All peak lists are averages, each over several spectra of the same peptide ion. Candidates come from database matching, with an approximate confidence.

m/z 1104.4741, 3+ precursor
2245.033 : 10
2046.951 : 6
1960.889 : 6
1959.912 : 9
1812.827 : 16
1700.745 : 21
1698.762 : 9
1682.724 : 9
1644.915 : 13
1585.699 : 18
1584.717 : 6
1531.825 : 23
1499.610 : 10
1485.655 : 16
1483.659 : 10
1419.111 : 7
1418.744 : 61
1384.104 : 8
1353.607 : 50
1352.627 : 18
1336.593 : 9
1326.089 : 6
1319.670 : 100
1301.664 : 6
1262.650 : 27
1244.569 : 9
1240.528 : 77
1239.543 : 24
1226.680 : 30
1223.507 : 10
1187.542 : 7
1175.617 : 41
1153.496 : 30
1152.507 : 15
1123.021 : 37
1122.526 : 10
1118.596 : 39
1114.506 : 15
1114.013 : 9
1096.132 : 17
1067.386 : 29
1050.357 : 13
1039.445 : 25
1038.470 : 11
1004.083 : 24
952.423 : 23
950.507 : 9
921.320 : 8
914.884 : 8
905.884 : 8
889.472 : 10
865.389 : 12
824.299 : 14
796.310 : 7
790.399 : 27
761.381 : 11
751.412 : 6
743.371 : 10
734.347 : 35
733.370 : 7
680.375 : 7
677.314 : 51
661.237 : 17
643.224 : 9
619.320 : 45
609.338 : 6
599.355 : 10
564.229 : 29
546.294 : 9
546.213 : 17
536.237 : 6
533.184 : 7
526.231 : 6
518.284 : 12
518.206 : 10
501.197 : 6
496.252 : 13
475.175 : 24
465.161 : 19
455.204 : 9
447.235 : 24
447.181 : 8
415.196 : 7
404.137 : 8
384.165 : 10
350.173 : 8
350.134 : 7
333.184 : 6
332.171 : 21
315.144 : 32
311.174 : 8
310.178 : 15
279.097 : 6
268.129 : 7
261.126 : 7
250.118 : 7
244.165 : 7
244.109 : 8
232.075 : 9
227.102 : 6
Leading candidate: AGWC(+57.02)ADYNEPTSFLNTMLSNSSMN(+0.98)TAHYK
Match probability: 99%
Mods: carbamidomethylation on C4 and deamidation on N24
Explained intensity: 49%
From protein: Periplasmic oligopeptide-binding protein OppA (oppA, P23843)
Protein's organism: Escherichia coli
Residues whose order the peaks leave open: A1-W3, P10-T11, L14-N15, T16-M17, T25-A26, Y28-K29
Labelled peaks:
227.10  EP internal
232.08  C(+57.02)A internal
244.11  GW internal
279.10  DY internal
310.18  y2
315.14  b3
350.13  ADY internal
404.14  GWC(+57.02) internal
447.18  a4
447.24  y3
475.18  b4
533.18  WC(+57.02)AD internal
546.21  b5
546.29  PTSFL internal
619.32  y5
643.22  b6-H2O
661.24  b6
677.31  y12²⁺
734.35  y6
796.31  a7
824.30  b7
865.39  y7
921.32  b8-NH3
952.42  y8
1039.45  y9
1050.36  b9-NH3
1067.39  b9
1114.01  y20-H2O²⁺
1114.51  y20-NH3²⁺
1123.02  y20²⁺
1153.50  y10
1187.54  y21²⁺
1223.51  y11-NH3
1240.53  y11
1244.57  y22²⁺
1326.09  y23²⁺
1336.59  y12-NH3
1353.61  y12
1419.11  y25²⁺
1499.61  b13
1585.70  y14
1682.72  y15-NH3
1812.83  y16
1959.91  y17
1960.89  y17 isotope
2046.95  y18
2245.03  y20

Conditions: The sample originates from Escherichia coli. Method used for fragmentation: HCD.